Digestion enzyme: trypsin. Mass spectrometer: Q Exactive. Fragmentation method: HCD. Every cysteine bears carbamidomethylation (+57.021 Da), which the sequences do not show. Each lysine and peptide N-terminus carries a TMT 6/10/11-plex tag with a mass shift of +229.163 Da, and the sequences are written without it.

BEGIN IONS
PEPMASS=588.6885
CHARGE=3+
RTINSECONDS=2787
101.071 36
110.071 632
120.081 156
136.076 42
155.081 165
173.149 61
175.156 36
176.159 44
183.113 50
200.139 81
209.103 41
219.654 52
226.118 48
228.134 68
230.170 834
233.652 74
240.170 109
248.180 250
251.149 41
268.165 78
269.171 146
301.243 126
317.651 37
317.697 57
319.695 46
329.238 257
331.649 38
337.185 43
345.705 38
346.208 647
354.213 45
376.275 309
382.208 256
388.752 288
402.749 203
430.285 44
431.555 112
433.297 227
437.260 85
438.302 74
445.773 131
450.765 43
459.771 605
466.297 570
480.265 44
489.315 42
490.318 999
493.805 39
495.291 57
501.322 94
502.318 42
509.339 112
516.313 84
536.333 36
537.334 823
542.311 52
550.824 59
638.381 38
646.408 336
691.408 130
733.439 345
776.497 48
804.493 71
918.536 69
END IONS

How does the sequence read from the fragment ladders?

The 3+ precursor ion, m/z 588.6885, has neutral mass 1763.044 Da.

Starting from water plus a proton (19.018), the y series reads from the C-terminus:
y1 376.275: +357.257 = K(+229.16)
y2 433.297: +57.022 = G
y3 490.318: +57.021 = G
y 646.408: +156.090 = a mass that would fit R, or G + V
y 733.439: +87.031 = S
How far from the last y ion to MH+? 1030.61 = residues left unassigned

b ions: N-terminus first, starting mass one proton (1.007):
b1 329.238: +328.231 = V with the terminal +229.16
b2 466.297: +137.059 = H
b3 537.334: +71.037 = A
b5 691.408: +154.074 = a mass that would fit G + P
b6 804.493: +113.085 = L/I
b7 918.536: +114.043 = N

Joining the ladders at b 918.536 and y 733.439: 113.08 = L/I

What the steps support is VHA<gap 154.074>LNLS<gap 156.090>GGK; they leave the rest open. Each L may be isoleucine.

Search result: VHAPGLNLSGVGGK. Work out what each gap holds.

154.074 Da is PG, whose residues add up to 154.074.
156.090 Da is GV, whose residues add up to 156.090.
Total: 1763.046 Da calculated, 1763.044 Da from the precursor.

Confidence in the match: 99%
What each peak is:
y3: 490.318
whole tag: 230.170
b3: 537.334
b5++: 346.208
imm(H): 110.071
b7++: 459.771
b2: 466.297
y6: 733.439
y5: 646.408
y1: 376.275
b1: 329.238
int PGLN: 382.208
y2: 433.297
b6++: 402.749
int PG: 155.081
b3++: 269.171
b5: 691.408
a1: 301.243
a3: 509.339
b8++: 516.313
int LN-CO: 200.139
int PGL: 268.165
b2++: 233.652
a2: 438.302
b6: 804.493
b7: 918.536
int LN: 228.134
b9-H2O++: 550.824
b4++: 317.697
int PGLNL: 495.291
a6: 776.497
int APG: 226.118
b7-H2O++: 450.765
int HA: 209.103